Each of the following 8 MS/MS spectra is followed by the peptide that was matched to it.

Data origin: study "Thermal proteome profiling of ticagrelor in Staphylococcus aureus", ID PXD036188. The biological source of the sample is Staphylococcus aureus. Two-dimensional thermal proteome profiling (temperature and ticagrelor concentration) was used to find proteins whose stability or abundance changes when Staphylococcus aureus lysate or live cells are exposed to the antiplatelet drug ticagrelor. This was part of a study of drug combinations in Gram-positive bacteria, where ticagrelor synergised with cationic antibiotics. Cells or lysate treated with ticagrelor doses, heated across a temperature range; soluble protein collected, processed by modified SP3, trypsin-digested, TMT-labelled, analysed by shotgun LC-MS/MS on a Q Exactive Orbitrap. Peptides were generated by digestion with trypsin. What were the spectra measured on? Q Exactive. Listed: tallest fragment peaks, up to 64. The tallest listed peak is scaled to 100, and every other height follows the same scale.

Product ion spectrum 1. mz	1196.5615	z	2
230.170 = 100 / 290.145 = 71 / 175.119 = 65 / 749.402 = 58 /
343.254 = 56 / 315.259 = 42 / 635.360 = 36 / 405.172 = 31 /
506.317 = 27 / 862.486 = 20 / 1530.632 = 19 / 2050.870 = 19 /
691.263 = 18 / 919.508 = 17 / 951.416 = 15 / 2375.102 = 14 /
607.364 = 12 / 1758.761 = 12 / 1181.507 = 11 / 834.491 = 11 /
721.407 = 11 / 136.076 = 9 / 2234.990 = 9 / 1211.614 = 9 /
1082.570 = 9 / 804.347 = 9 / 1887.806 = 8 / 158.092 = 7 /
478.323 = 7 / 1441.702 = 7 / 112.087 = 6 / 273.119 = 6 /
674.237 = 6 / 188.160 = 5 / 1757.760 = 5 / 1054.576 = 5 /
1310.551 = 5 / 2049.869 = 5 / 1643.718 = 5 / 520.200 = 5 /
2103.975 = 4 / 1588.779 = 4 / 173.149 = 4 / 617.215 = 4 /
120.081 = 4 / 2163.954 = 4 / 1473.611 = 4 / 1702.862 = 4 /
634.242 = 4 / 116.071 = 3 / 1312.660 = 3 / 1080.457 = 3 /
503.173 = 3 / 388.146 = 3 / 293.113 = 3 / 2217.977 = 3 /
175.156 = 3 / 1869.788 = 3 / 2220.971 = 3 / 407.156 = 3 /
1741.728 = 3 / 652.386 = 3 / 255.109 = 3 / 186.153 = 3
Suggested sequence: (+229.16)-IYENIGYETEFIGNDDDR
ID confidence: 99%
Mods: a TMT 6/10/11-plex tag on the N-terminus
Backbone bonds with an ion: 17 of 17
Source protein: Small ribosomal subunit biogenesis GTPase RsgA (rsgA, P67681)
Organism: Staphylococcus aureus
Observed mass: 2391.108 Da
Annotation:
mz,ion
175.119,y1
290.145,y2
405.172,y3
520.200,y4
634.242,y5
691.263,y6
804.347,y7
951.416,y8
1080.457,y9
1181.507,y10
1310.551,y11
1473.611,y12
1530.632,y13
1643.718,y14
1757.760,y15
2049.869,y17
343.254,b1
506.317,b2
635.360,b3
749.402,b4
862.486,b5
919.508,b6
1082.570,b7
1211.614,b8
1312.660,b9
1441.702,b10
1588.779,b11
158.092,y1-NH3
273.119,y2-NH3
388.146,y3-NH3
503.173,y4-NH3
617.215,y5-NH3
674.237,y6-NH3
1869.788,y16-NH3
315.259,a1
478.323,a2
607.364,a3
721.407,a4
834.491,a5
1054.576,a7
293.113,internal YE
407.156,internal YEN
112.087,imm(R-NH3)
120.081,imm(F)
136.076,imm(Y)
230.170,intact tag

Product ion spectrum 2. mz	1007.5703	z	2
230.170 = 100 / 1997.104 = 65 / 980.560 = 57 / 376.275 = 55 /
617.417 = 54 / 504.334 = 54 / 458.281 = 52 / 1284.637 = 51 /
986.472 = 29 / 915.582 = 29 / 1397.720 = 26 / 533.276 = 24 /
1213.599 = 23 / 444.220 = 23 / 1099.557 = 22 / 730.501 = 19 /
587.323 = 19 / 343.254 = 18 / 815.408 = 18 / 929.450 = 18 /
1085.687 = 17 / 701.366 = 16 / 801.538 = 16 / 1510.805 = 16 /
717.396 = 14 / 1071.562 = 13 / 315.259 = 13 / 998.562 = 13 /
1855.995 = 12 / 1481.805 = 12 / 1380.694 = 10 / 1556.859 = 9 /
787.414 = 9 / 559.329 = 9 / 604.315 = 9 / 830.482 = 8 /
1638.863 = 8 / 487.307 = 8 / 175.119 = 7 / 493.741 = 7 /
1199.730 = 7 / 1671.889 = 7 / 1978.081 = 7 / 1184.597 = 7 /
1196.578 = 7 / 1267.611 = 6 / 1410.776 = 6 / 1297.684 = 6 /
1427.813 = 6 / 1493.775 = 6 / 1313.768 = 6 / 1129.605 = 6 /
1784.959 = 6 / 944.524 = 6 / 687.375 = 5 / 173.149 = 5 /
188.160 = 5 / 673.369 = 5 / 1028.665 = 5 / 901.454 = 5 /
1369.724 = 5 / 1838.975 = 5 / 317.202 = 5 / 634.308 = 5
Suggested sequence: (+229.16)-LDENNNGINAIIQK(+229.16)
ID confidence: 99%
Mods: a TMT 6/10/11-plex tag on the N-terminus and a TMT 6/10/11-plex tag on K14
Backbone bonds with an ion: 13 of 13
Observed mass: 2013.126 Da
Annotation:
mz,ion
376.275,y1
504.334,y2
617.417,y3
730.501,y4
801.538,y5
915.582,y6
1028.665,y7
1085.687,y8
1199.730,y9
1313.768,y10
1427.813,y11
1556.859,y12
1671.889,y13
343.254,b1
458.281,b2
587.323,b3
701.366,b4
815.408,b5
929.450,b6
986.472,b7
1099.557,b8
1213.599,b9
1284.637,b10
1397.720,b11
1510.805,b12
1638.863,b13
487.307,y2-NH3
1410.776,y11-NH3
1196.578,b9-NH3
1267.611,b10-NH3
1380.694,b11-NH3
1493.775,b12-NH3
315.259,a1
559.329,a3
673.369,a4
787.414,a5
901.454,a6
1071.562,a8
1369.724,a11
998.562,prec-H2O++
230.170,intact tag

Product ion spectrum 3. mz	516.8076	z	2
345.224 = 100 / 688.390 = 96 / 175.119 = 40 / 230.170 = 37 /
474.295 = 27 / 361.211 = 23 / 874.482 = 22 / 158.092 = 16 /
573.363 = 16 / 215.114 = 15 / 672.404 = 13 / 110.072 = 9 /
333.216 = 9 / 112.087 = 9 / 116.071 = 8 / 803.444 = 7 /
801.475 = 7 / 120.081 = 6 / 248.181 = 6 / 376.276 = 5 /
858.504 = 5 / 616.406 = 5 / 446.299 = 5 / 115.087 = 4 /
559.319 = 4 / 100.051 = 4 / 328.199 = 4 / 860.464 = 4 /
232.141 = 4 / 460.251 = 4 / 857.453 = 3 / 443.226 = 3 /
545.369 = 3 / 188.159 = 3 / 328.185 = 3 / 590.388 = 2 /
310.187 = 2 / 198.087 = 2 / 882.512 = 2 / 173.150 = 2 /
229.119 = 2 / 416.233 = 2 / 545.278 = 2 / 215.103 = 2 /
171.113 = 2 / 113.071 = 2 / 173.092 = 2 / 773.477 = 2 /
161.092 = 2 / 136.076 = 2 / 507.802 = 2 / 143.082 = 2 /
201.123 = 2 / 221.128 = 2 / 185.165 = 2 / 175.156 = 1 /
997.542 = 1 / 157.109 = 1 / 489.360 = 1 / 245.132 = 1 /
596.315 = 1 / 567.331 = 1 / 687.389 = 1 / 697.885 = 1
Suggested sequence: (+229.16)-MLVDLGR
ID confidence: 99%
Mods: a TMT 6/10/11-plex tag on the N-terminus
Backbone bonds with an ion: 6 of 6
Observed mass: 1031.601 Da
Annotation:
mz,ion
175.119,y1
232.141,y2
345.224,y3
460.251,y4
559.319,y5
672.404,y6
361.211,b1
474.295,b2
573.363,b3
688.390,b4
801.475,b5
858.504,b6
157.109,y1-H2O
158.092,y1-NH3
215.114,y2-NH3
328.199,y3-NH3
443.226,y4-NH3
333.216,a1
446.299,a2
545.369,a3
773.477,a5
507.802,prec-H2O++
171.113,internal LG
201.123,internal DL-CO
215.103,internal VD
229.119,internal DL
328.185,internal LVD
112.087,imm(R-NH3)
230.170,intact tag

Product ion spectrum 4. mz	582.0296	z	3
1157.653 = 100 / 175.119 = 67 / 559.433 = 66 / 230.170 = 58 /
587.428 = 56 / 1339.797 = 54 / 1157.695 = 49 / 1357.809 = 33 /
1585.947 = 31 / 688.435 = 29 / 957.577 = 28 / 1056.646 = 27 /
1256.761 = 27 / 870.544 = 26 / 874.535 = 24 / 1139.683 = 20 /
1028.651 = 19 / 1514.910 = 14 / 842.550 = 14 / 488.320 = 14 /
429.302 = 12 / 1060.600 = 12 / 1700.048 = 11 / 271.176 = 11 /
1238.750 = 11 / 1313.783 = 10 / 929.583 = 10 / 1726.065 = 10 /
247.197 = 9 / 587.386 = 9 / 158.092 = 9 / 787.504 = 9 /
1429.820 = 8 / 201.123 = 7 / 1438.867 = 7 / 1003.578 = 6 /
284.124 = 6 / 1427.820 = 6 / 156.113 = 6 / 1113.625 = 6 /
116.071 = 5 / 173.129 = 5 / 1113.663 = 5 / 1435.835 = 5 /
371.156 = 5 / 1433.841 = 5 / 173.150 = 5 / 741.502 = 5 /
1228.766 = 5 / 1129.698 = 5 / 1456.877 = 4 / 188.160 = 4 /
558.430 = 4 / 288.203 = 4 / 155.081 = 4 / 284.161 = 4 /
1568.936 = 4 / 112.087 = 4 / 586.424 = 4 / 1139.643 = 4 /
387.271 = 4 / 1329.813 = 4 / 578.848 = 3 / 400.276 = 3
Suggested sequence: (+229.16)-K(+229.16)PGESVTVTVIR
ID confidence: 99%
Mods: a TMT 6/10/11-plex tag on the N-terminus and a TMT 6/10/11-plex tag on K1
Backbone bonds with an ion: 11 of 11
Observed mass: 1743.067 Da
Annotation:
mz,ion
175.119,y1
288.203,y2
387.271,y3
488.320,y4
587.386,y5
688.435,y6
787.504,y7
874.535,y8
1003.578,y9
1060.600,y10
1157.653,y11
587.428,b1
741.502,b3
870.544,b4
957.577,b5
1056.646,b6
1157.695,b7
1256.761,b8
1357.809,b9
1456.877,b10
158.092,y1-NH3
271.176,y2-NH3
1139.643,y11-H2O
1139.683,b7-H2O
1238.750,b8-H2O
1339.797,b9-H2O
1438.867,b10-H2O
559.433,a1
842.550,a4
929.583,a5
1028.651,a6
1129.698,a7
1228.766,a8
1329.813,a9
155.081,internal PG
173.129,internal VT-CO
201.123,internal VT
284.124,internal PGE
371.156,internal PGES
112.087,imm(R-NH3)
230.170,intact tag

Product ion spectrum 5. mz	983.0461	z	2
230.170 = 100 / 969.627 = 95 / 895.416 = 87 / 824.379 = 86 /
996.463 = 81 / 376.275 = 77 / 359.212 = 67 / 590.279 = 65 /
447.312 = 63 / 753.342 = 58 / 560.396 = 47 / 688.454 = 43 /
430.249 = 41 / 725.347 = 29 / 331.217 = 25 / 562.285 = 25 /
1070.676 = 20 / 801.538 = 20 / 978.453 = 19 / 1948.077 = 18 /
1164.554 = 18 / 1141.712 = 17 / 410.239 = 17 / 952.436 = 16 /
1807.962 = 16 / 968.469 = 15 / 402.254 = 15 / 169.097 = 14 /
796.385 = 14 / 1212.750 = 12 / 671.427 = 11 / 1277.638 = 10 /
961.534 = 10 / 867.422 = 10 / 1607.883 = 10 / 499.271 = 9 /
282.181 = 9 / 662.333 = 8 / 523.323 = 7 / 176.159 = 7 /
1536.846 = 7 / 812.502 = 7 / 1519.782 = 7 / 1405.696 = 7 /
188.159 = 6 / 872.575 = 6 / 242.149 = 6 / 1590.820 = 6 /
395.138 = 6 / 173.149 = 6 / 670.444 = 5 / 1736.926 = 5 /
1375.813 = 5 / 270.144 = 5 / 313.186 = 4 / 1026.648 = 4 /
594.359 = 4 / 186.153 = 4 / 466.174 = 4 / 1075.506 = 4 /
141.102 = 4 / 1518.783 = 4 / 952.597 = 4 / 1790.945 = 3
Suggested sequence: (+229.16)-EAC(+57.02)YAATPAIQLAK(+229.16)
ID confidence: 99%
Mods: a TMT 6/10/11-plex tag on the N-terminus, carbamidomethylation on C3 and a TMT 6/10/11-plex tag on K14
Backbone bonds with an ion: 13 of 13
Observed mass: 1964.078 Da
Annotation:
mz,ion
376.275,y1
447.312,y2
560.396,y3
688.454,y4
801.538,y5
872.575,y6
969.627,y7
1070.676,y8
1141.712,y9
1212.750,y10
1375.813,y11
359.212,b1
430.249,b2
590.279,b3
753.342,b4
824.379,b5
895.416,b6
996.463,b7
1164.554,b9
1277.638,b10
1405.696,b11
1518.783,b12
670.444,y4-H2O
671.427,y4-NH3
952.597,y7-NH3
978.453,b7-H2O
1075.506,b8-H2O
331.217,a1
402.254,a2
562.285,a3
725.347,a4
796.385,a5
867.422,a6
968.469,a7
141.102,internal PA-CO
169.097,internal PA
242.149,internal IQ
270.144,internal ATP
282.181,internal PAI
313.186,internal AIQ
395.138,internal AC(+57.02)Y
410.239,internal PAIQ
466.174,internal AC(+57.02)YA
523.323,internal PAIQL
594.359,internal PAIQLA
230.170,intact tag

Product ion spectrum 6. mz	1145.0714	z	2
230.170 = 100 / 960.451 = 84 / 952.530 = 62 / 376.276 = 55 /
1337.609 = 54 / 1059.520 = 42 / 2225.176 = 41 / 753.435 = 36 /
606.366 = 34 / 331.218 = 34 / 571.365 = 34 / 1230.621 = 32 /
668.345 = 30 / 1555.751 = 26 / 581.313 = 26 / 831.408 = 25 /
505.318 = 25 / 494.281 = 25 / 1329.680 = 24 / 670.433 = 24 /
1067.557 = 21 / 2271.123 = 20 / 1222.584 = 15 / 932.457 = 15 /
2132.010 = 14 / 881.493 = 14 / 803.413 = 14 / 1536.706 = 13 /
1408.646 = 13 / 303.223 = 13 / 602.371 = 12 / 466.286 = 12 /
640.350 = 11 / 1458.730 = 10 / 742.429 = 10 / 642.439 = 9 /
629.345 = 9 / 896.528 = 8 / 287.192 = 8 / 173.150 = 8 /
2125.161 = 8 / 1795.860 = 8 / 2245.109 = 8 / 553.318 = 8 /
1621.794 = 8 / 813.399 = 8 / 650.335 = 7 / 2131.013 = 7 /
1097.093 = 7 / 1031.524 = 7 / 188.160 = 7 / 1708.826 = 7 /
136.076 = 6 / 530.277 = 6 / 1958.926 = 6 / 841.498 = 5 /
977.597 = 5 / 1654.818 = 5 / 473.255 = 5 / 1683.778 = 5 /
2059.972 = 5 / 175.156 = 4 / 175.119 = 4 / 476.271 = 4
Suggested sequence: (+229.16)-TYSSYEVYDAQFTEK(+229.16)
ID confidence: 99%
Mods: a TMT 6/10/11-plex tag on the N-terminus and a TMT 6/10/11-plex tag on K15
Backbone bonds with an ion: 14 of 14
Source protein: Putative universal stress protein SAV1710 (SAV1710, Q99TF3)
Organism: Staphylococcus aureus
Observed mass: 2288.128 Da
Annotation:
mz,ion
376.276,y1
505.318,y2
606.366,y3
753.435,y4
881.493,y5
952.530,y6
1067.557,y7
1230.621,y8
1329.680,y9
1458.730,y10
1621.794,y11
1708.826,y12
1795.860,y13
1958.926,y14
331.218,b1
494.281,b2
581.313,b3
668.345,b4
831.408,b5
960.451,b6
1059.520,b7
1222.584,b8
1337.609,b9
1408.646,b10
1536.706,b11
1683.778,b12
476.271,b2-H2O
650.335,b4-H2O
813.399,b5-H2O
303.223,a1
466.286,a2
553.318,a3
640.350,a4
803.413,a5
932.457,a6
1031.524,a7
136.076,imm(Y)
230.170,intact tag

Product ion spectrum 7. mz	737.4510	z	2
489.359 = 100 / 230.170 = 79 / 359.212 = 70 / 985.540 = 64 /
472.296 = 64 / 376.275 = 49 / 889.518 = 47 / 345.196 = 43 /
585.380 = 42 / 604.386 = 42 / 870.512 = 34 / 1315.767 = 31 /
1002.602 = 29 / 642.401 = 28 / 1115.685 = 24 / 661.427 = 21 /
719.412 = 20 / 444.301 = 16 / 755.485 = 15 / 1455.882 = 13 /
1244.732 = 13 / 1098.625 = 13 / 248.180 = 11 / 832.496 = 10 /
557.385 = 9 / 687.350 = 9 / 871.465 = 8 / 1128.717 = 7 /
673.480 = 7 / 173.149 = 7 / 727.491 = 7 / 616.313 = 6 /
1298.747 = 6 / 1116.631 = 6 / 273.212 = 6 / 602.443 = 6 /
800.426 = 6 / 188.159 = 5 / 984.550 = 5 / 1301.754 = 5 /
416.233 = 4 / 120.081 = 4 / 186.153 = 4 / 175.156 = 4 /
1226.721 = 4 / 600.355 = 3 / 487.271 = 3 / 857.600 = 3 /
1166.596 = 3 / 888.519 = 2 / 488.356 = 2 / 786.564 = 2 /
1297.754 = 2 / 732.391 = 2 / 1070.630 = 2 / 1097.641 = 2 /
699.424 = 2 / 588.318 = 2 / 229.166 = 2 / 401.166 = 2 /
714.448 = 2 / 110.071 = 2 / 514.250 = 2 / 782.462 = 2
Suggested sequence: (+229.16)-ELLGLDDLK(+229.16)
ID confidence: 99%
Mods: a TMT 6/10/11-plex tag on the N-terminus and a TMT 6/10/11-plex tag on K9
Backbone bonds with an ion: 8 of 8
Observed mass: 1472.887 Da
Annotation:
mz,ion
376.275,y1
489.359,y2
604.386,y3
719.412,y4
832.496,y5
889.518,y6
1002.602,y7
1115.685,y8
359.212,b1
472.296,b2
585.380,b3
642.401,b4
755.485,b5
870.512,b6
985.540,b7
1098.625,b8
444.301,a2
557.385,a3
727.491,a5
1070.630,a8
401.166,internal GLDD
230.170,intact tag

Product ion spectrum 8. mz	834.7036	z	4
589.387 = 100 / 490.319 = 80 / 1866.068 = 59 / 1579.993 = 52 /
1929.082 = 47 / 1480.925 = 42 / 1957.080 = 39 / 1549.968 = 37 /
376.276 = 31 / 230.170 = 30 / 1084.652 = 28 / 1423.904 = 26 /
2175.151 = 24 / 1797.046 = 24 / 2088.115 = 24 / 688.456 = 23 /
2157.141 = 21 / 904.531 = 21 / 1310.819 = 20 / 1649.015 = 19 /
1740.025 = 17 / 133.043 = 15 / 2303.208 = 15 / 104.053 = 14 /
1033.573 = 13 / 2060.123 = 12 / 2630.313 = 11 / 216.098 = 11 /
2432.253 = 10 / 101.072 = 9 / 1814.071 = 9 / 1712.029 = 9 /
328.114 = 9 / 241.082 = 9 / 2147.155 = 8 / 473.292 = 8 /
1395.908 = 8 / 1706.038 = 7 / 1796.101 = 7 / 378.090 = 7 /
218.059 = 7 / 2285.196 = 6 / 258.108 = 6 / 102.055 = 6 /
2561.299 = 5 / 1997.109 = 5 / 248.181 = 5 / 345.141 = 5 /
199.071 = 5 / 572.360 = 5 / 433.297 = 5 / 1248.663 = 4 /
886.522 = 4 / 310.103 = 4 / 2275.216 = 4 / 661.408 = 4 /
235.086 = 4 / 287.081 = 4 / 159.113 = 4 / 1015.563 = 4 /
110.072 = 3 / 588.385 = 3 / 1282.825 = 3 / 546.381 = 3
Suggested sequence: (+229.16)-K(+229.16)ERPDILIGVC(+57.02)GC(+57.02)MSQEESVVNK(+229.16)
ID confidence: 90%
Mods: a TMT 6/10/11-plex tag on the N-terminus, a TMT 6/10/11-plex tag on K1, carbamidomethylation on C11, carbamidomethylation on C13 and a TMT 6/10/11-plex tag on K23
Backbone bonds with an ion: 17 of 22
Source protein: tRNA-2-methylthio-N(6)-dimethylallyladenosine synthase (miaB, Q99UI1)
Organism: Staphylococcus aureus
Observed mass: 3334.785 Da
Annotation:
mz,ion
376.276,y1
490.319,y2
589.387,y3
688.456,y4
904.531,y6
1033.573,y7
1248.663,y9
1084.652,b5
1310.819,b7
1423.904,b8
1480.925,b9
1579.993,b10
1740.025,b11
1797.046,b12
1957.080,b13
2088.115,b14
2175.151,b15
2303.208,b16
2432.253,b17
2561.299,b18
473.292,y2-NH3
572.360,y3-NH3
886.522,y6-H2O
1015.563,y7-H2O
2157.141,b15-H2O
2285.196,b16-H2O
2630.313,b19-H2O
1282.825,a7
1395.908,a8
1712.029,a11
1929.082,a13
2060.123,a14
2147.155,a15
2275.216,a16
216.098,internal SQ
218.059,internal C(+57.02)G
258.108,internal QE
345.141,internal SQE
378.090,internal C(+57.02)GC(+57.02)
101.072,imm(Q)
102.055,imm(E)
104.053,imm(M)
133.043,imm(C(cam))
230.170,intact tag